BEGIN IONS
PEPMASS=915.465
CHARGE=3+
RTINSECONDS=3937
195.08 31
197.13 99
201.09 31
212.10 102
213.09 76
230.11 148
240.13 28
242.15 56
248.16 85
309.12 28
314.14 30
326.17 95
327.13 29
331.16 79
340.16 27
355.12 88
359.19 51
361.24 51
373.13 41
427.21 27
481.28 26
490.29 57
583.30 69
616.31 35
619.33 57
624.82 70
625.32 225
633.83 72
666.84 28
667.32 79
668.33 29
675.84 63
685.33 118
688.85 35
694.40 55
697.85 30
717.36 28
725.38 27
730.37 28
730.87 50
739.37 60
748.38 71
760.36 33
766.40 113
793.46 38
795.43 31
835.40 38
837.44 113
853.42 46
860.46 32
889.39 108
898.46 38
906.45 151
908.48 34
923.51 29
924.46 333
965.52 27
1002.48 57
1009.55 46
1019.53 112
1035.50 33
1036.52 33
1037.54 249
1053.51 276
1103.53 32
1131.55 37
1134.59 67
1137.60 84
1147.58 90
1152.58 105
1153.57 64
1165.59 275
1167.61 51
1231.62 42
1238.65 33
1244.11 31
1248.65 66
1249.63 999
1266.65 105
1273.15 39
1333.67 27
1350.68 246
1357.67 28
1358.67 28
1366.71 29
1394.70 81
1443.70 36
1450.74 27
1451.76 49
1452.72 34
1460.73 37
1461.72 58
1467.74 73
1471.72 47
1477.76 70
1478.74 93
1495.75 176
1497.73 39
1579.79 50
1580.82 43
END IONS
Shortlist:
#1 EAGDVGRPAALQTQTPVESAFEEITK [98%]
PTMs: none; Chemical formula: C118H190N32O43; Theoretical neutral mass: 2743.3665 Da; Share of listed intensity explained: 76%; Backbone bonds with an ion: 18 of 25; Precursor neutral mass: 2743.373 Da; Order not fixed by the main ion series: E1-A2, G3-D4, V5-R7, P8-A9, E18-S19, T25-K26
What each peak is: internal PV = 197.13 | b2 = 201.09 | a3 = 230.11 | internal PAA = 240.13 | internal LQ = 242.15 | y2 = 248.16 | internal PVE = 326.17 | internal TQT = 331.16 | b4-18 = 355.12 | y3 = 361.24 | b4 = 373.13 | b9^2 = 427.21 | internal PAALQ = 481.28 | y4 = 490.29 | b12^2 = 583.30 | y11-18^2 = 616.31 | y5 = 619.33 | b13-18^2 = 624.82 | y11^2 = 625.32 | b13^2 = 633.83 | y12-18^2 = 666.84 | b7-18 = 667.32 | y12^2 = 675.84 | b7 = 685.33 | b14-18^2 = 688.85 | b14^2 = 697.85 | y13-18^2 = 730.87 | b15-18^2 = 739.37 | b15^2 = 748.38 | y6 = 766.40 | b9-18 = 835.40 | y7 = 837.44 | b9 = 853.42 | b10-18 = 906.45 | b10 = 924.46 | a11 = 1009.55 | b11-18 = 1019.53 | y9-18 = 1035.50 | b11 = 1037.54 | y9 = 1053.51 | a12 = 1137.60 | b12-18 = 1147.58 | y10 = 1152.58 | b12 = 1165.59 | y11-18 = 1231.62 | a13 = 1238.65 | y11 = 1249.63 | b13 = 1266.65 | y12 = 1350.68 | a14 = 1366.71 | b14 = 1394.70 | y13-18 = 1460.73 | y13-17 = 1461.72 | y13 = 1478.74 | b15 = 1495.75 | y14 = 1579.79

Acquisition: Species: Maribacter sp. MAR_2009_72. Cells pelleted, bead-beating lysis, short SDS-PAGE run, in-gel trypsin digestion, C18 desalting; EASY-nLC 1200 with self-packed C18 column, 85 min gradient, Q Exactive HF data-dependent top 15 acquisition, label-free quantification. The proteins underwent trypsin digestion. Fragment spectra were generated by HCD and measured on Q Exactive HF.